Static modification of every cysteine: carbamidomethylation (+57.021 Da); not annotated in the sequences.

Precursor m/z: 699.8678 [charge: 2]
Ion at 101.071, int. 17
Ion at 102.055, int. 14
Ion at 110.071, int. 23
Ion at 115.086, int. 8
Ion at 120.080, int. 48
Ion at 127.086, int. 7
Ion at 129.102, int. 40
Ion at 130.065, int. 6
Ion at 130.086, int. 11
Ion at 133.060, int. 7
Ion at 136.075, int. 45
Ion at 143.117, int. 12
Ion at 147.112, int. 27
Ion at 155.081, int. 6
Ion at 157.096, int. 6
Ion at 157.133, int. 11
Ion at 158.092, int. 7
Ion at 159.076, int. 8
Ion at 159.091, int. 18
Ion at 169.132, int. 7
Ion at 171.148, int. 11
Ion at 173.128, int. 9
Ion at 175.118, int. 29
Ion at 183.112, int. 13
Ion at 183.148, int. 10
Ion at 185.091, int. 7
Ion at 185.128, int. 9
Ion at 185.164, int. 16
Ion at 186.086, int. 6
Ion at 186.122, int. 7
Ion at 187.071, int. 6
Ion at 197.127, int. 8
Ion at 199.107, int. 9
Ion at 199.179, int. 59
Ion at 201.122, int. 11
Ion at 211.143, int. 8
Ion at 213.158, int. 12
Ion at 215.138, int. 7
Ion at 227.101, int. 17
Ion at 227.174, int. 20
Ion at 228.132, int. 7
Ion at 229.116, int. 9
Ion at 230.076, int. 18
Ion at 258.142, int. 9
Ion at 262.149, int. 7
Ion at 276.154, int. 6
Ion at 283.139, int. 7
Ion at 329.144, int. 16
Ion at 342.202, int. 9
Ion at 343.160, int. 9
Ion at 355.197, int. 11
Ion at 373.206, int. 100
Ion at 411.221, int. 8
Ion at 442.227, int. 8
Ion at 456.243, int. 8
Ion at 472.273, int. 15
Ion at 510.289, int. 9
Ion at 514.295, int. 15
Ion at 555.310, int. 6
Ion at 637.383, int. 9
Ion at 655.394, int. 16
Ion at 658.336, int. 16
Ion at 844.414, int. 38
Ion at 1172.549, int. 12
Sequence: LLDNVWGEVPEK - almost certain
Modified residues: none; Precursor mass error: +1.4 ppm; Backbone bonds with an ion: 9 of 11; Protein: ABC transporter domain-containing protein (PTTT1_LOCUS159, A0A8J9TC08); Measured neutral mass: 1397.721 Da; Order not shown by the fragments: G7-E8
Peak labels:
mz,ion
147.112,y1+ +K
276.154,y2+ +E
373.206,y3+ +P
472.273,y4+ +V
658.336,y6+ +GE
844.414,y7+ +W
1172.549,y10+ +DNV
227.174,b2+ +LL
342.202,b3+ +D
456.243,b4+ +N
555.310,b5+ +V
129.102,y1-H2O+
130.086,y1-NH3+
258.142,y2-H2O+
355.197,y3-H2O+
199.179,a2+
329.144,DNV internal
343.160,LDN internal
442.227,LDNV internal
102.055,Imm-E
159.091,Imm-W

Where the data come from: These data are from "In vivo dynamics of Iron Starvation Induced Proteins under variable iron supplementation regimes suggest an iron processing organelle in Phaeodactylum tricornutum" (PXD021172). Sample source (organism): Phaeodactylum tricornutum. Sample details: material: cells. Peptides were produced with trypsin as the protease. The experiment used Q Exactive Plus as its mass spectrometer.